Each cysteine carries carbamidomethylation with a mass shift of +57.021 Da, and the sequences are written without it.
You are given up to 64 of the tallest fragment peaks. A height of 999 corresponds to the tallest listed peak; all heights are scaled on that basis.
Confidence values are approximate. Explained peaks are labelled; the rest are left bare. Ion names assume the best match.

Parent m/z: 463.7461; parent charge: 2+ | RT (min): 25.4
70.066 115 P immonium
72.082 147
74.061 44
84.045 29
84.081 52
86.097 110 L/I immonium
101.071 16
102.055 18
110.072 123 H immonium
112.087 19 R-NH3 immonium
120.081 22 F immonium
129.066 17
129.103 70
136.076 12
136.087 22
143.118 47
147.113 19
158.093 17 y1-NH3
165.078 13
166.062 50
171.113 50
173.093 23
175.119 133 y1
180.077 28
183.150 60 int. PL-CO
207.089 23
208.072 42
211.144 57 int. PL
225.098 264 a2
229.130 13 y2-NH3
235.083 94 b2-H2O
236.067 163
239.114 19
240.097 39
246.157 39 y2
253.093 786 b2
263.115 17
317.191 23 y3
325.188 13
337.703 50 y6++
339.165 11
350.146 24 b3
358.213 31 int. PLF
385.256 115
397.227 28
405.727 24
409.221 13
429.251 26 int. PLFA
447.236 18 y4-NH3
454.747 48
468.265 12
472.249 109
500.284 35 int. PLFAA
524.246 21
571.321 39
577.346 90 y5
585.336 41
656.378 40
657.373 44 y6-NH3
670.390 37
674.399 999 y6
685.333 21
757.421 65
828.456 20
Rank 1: DHPLFAAR (confident, 99%)
Modifications: none; Formula: C42H63N13O11; Error: +0.7 ppm; Backbone bonds with an ion: 5 of 7; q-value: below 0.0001; Precursor neutral mass: 925.478 Da
Probably mixed in: VATALPEAR (2+, m/z 464.27): 171.113 b2; 472.249 y4; 585.336 y5; 656.378 y6; 757.421 y7; 828.456 y8

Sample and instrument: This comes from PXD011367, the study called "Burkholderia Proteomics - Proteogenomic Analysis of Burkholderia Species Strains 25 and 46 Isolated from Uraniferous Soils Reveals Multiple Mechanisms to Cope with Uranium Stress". Source species: Burkholderia sp. H5.7(2011). The protease here was trypsin. Acquisition instrument: Q Exactive.